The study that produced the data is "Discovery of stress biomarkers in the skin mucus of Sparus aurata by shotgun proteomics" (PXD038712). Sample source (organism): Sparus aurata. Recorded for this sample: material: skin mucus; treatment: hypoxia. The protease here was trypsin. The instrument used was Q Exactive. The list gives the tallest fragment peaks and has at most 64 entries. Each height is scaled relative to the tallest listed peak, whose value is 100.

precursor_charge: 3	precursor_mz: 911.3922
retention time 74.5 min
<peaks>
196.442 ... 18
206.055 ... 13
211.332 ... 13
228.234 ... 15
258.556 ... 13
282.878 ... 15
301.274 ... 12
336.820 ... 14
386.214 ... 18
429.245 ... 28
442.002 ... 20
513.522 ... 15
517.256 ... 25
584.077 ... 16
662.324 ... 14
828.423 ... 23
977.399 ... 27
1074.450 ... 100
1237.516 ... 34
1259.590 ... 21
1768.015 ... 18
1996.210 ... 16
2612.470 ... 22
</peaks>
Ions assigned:
y3+	386.214
y4+	517.256
b7+	828.423
y8+	977.399
y9+	1074.450
y10+	1237.516
Sequences that fit:
* IVHSIDYYNTC[+57.0215]EYPSEDEMPNR	0.90
Mods: carbamidomethylation on C11
Chemical formula: C117H170N30O42S2
Precursor error: +0.6 ppm
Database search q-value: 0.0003
From protein: Serrate RNA effector molecule homolog (Arabidopsis) (SRRT, A0A671W934)
Species: Sparus aurata